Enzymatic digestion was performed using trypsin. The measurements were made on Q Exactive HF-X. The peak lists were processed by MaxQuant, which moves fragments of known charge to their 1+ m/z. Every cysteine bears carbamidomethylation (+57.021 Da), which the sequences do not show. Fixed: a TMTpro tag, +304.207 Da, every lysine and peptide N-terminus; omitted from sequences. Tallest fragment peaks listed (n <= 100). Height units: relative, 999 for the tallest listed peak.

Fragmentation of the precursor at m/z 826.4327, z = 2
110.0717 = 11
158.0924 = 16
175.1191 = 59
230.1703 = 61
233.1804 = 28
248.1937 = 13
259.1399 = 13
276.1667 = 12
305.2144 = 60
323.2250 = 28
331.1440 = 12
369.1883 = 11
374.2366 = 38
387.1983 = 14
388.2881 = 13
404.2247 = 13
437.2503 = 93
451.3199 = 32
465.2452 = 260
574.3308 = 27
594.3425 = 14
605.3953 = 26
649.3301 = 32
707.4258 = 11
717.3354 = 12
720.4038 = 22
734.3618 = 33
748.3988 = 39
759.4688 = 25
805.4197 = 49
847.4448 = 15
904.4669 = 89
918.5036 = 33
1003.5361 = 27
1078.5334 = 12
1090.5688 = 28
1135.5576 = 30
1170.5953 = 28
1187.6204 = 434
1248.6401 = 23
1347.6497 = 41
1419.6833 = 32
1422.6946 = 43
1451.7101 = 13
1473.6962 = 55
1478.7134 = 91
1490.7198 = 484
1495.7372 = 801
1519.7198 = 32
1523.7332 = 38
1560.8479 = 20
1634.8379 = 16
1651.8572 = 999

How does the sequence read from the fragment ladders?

Precursor: m/z 826.4327; charge: 2+; neutral mass: 1650.851 Da.

y series, reading in from the C-terminus, initial value water plus a proton (19.018):
y1 175.1191: +156.1013 = R
y2 276.1667: +101.0476 = T
y3 404.2247: +128.0580 = Q
y5 574.3308: +170.1061 = possibly A + V, or G + L/I (order not shown)
y6 734.3618: +160.0310 = C(+57.02)
y7 847.4448: +113.0830 = L/I
y8 904.4669: +57.0221 = G
y9 1003.5361: +99.0692 = V
y10 1090.5688: +87.0327 = S
y11 1187.6204: +97.0516 = P
Last y -> MH+ (whole peptide): 464.24 = C(+57.02) with the terminal +304.21

The b-ion series, read from the N-terminus, with a start of 1.007 (one proton):
b1 465.2452: +464.2379 = C(+57.02) with the terminal +304.21
b3 649.3301: +184.0849 = possibly P + S (order not shown)
b4 748.3988: +99.0687 = V
b5 805.4197: +57.0209 = G
b6 918.5036: +113.0839 = L/I
b7 1078.5334: +160.0298 = C(+57.02)
b8 1135.5576: +57.0242 = G
b9 1248.6401: +113.0825 = L/I
Gap between the last b ion and the whole peptide (MH+, less water): 385.21 = a gap, not read here

For the matched peptide, CPSVGICGIQTR, the calculated mass is 1650.851 Da. Note that the steps do not separate L from I.

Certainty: high
Annotated peaks:
158.09 y1-NH3
175.12 y1
259.14 y2-NH3
276.17 y2
305.21 whole tag
331.14 int. GIC
387.20 y3-NH3
404.22 y3
437.25 a1
465.25 b1
574.33 y5
649.33 b3
717.34 y6-NH3
720.40 a4
734.36 y6
748.40 b4
805.42 b5
847.44 y7
904.47 y8
918.50 b6
1003.54 y9
1078.53 b7
1090.57 y10
1135.56 b8
1170.60 y11-NH3
1187.62 y11
1248.64 b9
1651.86 precursor